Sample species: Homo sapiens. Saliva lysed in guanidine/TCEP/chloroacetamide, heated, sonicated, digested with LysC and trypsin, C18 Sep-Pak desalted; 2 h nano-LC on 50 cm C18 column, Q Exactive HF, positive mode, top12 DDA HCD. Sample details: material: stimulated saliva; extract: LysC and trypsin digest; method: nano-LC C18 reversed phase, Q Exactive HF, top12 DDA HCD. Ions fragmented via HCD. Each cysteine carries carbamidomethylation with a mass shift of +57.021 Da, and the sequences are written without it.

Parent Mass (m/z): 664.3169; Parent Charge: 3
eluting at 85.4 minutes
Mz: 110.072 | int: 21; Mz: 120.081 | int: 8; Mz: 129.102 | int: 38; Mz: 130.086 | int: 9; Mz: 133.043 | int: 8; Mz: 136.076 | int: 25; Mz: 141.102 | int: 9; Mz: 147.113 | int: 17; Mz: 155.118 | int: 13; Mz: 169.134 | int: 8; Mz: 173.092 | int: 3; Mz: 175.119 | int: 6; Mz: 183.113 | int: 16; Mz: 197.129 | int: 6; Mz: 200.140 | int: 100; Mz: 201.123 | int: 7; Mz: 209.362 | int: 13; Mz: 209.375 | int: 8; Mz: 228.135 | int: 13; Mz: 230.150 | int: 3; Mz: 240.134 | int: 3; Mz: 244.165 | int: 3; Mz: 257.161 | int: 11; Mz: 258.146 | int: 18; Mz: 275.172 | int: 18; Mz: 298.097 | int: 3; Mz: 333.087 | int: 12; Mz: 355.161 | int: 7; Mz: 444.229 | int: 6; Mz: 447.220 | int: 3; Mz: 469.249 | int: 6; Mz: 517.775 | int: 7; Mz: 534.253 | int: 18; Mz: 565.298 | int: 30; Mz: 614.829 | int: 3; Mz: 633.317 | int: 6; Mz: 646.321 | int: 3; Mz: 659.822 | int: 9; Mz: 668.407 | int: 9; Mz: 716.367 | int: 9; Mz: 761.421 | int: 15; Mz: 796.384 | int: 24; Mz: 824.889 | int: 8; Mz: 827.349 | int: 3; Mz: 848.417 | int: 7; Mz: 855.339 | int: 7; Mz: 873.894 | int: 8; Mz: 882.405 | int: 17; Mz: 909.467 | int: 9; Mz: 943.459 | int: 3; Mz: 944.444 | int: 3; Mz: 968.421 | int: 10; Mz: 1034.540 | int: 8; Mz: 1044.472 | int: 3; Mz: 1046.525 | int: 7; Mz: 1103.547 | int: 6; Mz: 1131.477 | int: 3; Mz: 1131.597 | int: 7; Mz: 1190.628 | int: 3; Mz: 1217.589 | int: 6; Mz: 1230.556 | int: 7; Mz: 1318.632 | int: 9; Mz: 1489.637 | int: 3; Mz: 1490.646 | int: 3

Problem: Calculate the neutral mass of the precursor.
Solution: That works out to 1989.929 Da: (m/z − 1.00728) × 3.

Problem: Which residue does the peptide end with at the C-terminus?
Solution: Lysine (K).

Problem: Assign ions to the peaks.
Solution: immonium H = 110.072; y1-H2O = 129.102; y1-NH3 = 130.086; immonium C(cam) = 133.043; immonium Y = 136.076; y1 = 147.113; a2 = 200.140; b2 = 228.135; y2-H2O = 257.161; y2-NH3 = 258.146; y2 = 275.172; internal DGC = 333.087; y4 = 447.220; y5 = 534.253; y6 = 633.317; y12 2+ = 659.822; y13 2+ = 716.367; y7 = 796.384; y15 2+ = 824.889; y16-NH3 2+ = 873.894; y16 2+ = 882.405; y8 = 909.467; y9 = 1046.525; y10 = 1103.547; y11 = 1217.589; y12 = 1318.632

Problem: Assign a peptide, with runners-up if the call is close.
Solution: NIDGCLTNGHIYVSGDQK (confident)

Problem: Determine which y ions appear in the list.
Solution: y1, y2, y4, y5, y6, y7, y8, y9, y10, y11, y12, y13, y15 and y16.

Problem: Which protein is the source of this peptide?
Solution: N-acylneuraminate cytidylyltransferase (CMAS, Q8NFW8), residues 281 to 298.